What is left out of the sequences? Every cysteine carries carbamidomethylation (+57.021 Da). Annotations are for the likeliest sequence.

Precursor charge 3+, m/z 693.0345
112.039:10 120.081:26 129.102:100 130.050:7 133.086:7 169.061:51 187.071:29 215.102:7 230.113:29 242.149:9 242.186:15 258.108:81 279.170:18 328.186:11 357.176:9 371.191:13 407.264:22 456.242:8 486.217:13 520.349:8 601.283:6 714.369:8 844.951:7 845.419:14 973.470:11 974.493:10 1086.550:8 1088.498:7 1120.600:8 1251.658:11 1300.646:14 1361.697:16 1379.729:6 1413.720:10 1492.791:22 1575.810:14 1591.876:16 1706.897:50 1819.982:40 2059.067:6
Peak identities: [(279.170, "y2 +FL"), (407.264, "y3 +K"), (520.349, "y4 +L"), (1251.658, "y10"), (1379.729, "y11 +Q"), (1591.876, "y13 +VL"), (1706.897, "y14 +D"), (1819.982, "y15 +L"), (130.050, "b1 +(+42.01)-S"), (187.071, "b2 +G"), (258.108, "b3 +A"), (371.191, "b4 +L"), (486.217, "b5 +D"), (844.951, "y14-18^2"), (169.061, "b2-18"), (230.113, "a3"), (215.102, "int DV"), (242.149, "int LQ"), (242.186, "int LK"), (328.186, "int LDV"), (357.176, "int GALD"), (456.242, "int DVLQ"), (120.081, "imm F")]
Match: (+42.01)-SGALDVLQMKEEDVLKFL, firm, 99%
Molecular formula: C93H153N21O30S
Calculated mass: 2076.0813 Da
Error: +0.2 ppm
Matched intensity: 64%
Bond coverage: 10 of 17
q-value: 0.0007
Protein's organism: Mus musculus

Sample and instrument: The sample analysed here came from Mus musculus. Sample details: extract: 80% acetonitrile supernatant, HLB solid phase extraction, reduced and alkylated peptides. Undigested sample; no protease applied. Instrument used: Q Exactive.